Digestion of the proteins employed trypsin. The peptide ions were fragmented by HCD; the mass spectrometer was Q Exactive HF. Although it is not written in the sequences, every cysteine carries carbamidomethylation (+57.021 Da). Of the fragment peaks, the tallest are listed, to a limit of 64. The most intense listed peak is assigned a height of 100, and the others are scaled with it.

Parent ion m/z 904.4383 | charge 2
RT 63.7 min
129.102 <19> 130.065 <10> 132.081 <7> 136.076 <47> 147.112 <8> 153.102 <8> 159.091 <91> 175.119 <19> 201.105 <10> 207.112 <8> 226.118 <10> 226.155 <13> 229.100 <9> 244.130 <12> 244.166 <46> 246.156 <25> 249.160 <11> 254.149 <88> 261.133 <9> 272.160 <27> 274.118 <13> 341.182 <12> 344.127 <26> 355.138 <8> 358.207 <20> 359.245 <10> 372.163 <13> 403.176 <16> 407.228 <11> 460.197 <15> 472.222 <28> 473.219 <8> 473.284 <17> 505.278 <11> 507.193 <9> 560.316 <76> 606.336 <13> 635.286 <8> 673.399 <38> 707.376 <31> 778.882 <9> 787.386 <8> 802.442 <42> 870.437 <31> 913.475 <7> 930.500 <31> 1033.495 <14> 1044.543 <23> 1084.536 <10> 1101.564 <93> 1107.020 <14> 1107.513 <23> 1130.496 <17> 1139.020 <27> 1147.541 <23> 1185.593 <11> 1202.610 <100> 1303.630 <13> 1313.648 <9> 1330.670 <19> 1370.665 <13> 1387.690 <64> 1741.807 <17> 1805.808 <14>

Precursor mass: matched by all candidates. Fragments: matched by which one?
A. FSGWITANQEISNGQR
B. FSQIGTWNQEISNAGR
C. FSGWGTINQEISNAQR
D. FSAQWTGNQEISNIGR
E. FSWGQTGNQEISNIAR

It is E, FSWGQTGNQEISNIAR. b and y ions that find a matching peak: 3 for A, 2 for B, 3 for C, 2 for D and 13 for E.

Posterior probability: 99%
What each peak is: 175.119 y1 +R, 246.156 y2 +A, 473.284 y4 +NI, 560.316 y5 +S, 673.399 y6 +I, 802.442 y7 +E, 930.500 y8 +Q, 1044.543 y9 +N, 1101.564 y10 +G, 1202.610 y11 +T, 1330.670 y12 +Q, 1387.690 y13 +G, 787.386 y14++ +W, 913.475 y8-NH3, 1084.536 y10-NH3, 1185.593 y11-NH3, 1313.648 y12-NH3, 1370.665 y13-NH3, 778.882 y14-NH3++, 403.176 b3-H2O, 460.197 b4-H2O, 207.112 a2, 274.118 SW internal, 372.163 WGQ internal, 159.091 imm W